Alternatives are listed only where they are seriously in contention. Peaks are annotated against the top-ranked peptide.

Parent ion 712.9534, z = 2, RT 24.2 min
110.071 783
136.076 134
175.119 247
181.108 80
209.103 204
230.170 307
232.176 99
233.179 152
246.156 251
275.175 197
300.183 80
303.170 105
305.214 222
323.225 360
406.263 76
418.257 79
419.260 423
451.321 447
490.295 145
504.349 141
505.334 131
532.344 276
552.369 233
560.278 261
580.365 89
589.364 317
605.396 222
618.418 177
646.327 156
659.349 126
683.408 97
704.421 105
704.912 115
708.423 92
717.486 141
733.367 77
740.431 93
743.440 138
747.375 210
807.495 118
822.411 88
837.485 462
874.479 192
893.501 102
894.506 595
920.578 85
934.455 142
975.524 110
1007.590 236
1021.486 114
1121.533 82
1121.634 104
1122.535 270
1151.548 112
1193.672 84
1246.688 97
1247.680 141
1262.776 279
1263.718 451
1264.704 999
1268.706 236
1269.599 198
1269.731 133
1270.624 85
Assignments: 451.321: y1 +K(tmtpro), 580.365: y2 +E, 708.423: y3 +Q, 807.495: y4 +V, 920.578: y5 +I, 406.263: b1 +(tmtpro)-T, 505.334: b2 +V, 618.418: b3 +I, 717.486: b4 +V, 305.214: whole tag
Assignment: (tmtpro)-TVIVQEK(tmtpro)
Match probability: 90%
Other candidates: none
Precursor error: +1.9 ppm
Intensity explained: 12%
Cleavages seen: 6 of 6
Source protein: Low-density lipoprotein receptor-related protein 2 (Lrp2, A2ARV4)
Residues: 1591-1597
Observed mass: 1423.892 Da
Residues whose order the peaks leave open: none

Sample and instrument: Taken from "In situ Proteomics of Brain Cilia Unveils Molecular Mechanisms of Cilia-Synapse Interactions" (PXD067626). The sample was prepared from Mus musculus. Sample details: extract: streptavidin-enriched biotinylated proteins; fraction: fraction 6. Digested with trypsin. Fragmentation by HCD.